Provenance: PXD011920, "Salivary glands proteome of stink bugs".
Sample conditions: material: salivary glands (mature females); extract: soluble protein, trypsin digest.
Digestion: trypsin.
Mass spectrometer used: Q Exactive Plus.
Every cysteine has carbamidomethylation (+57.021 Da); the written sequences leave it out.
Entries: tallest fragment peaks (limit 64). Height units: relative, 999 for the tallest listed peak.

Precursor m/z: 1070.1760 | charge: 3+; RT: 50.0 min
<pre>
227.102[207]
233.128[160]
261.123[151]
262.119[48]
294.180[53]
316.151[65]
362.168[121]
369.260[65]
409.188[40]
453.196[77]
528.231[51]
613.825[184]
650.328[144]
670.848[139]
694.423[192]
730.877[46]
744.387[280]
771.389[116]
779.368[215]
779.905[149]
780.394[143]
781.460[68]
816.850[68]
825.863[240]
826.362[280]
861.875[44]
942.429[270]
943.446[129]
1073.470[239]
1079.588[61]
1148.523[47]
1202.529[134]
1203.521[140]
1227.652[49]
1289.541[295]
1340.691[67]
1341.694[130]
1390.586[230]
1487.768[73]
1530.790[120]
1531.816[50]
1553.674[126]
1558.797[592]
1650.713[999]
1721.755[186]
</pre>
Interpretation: VLRPLDSPSNFNFAPYTSEMYECTLTR
ID confidence: confident
Mods: only the fixed ones
Molecular formula: C142H214N36O45S2
Precursor error: +1.8 ppm
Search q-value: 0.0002
Interpreted peaks: 650.328: y5 | 779.368: y6 | 942.429: y7 | 1073.470: y8 | 1202.529: y9 | 1289.541: y10 | 1390.586: y11 | 1553.674: y12 | 1650.713: y13 | 825.863: y13++ | 1721.755: y14 | 369.260: b3 | 694.423: b6 | 781.460: b7 | 1079.588: b10 | 613.825: b11++ | 1340.691: b12 | 670.848: b12++ | 1487.768: b13 | 744.387: b13++ | 1558.797: b14 | 779.905: b14++ | 528.231: y8-H2O++ | 816.850: y13-H2O++ | 771.389: b14-NH3++ | 233.128: PY-CO internal | 261.123: PY internal | 262.119: NF internal | 316.151: LDS internal | 362.168: PYT internal | 409.188: FNF internal | 826.362: y13++ isotope